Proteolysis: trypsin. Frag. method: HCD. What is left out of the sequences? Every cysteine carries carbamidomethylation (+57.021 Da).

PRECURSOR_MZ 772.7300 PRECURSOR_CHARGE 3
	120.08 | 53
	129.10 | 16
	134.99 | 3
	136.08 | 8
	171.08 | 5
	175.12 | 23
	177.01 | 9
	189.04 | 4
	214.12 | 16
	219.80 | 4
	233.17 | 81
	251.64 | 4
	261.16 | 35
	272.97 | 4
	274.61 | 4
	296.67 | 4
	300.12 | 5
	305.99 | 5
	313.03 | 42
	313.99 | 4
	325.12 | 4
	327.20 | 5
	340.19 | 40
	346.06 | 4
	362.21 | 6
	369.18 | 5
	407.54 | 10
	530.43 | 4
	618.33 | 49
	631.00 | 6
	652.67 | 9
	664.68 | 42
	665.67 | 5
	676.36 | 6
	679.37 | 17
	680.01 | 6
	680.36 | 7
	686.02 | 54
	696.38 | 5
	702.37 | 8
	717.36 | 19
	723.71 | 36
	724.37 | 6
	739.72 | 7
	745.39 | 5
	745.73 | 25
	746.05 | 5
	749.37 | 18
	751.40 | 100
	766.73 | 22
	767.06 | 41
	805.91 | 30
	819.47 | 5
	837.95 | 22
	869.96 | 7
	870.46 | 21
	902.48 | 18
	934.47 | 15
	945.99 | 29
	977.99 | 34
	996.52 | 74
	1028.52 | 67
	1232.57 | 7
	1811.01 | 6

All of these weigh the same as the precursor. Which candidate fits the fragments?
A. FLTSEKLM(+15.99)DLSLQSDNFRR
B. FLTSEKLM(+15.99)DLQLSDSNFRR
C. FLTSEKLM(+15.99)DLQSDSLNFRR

Answer: B

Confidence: 99%
Assigned peaks:
- 751.40: parent-CH4SO+++
- 233.17: a2
- 996.52: y17-CH4SO++
- 1028.52: y17++
- 686.02: y17+++
- 120.08: immonium F
- 618.33: y10++
- 767.06: parent-NH3+++
- 340.19: y5++
- 723.71: y18+++
- 261.16: b2
- 977.99: y16++
- 805.91: y13++
- 945.99: y16-CH4SO++
- 175.12: y1
- 837.95: y14-CH4SO++
- 766.73: parent-H2O+++
- 717.36: y12-CH4SO++
- 749.37: y12++
- 902.48: y15-CH4SO++
- 679.37: y5
- 934.47: y15++
- 869.96: y14++
- 362.21: b3
- 819.47: b7
- 296.67: y4++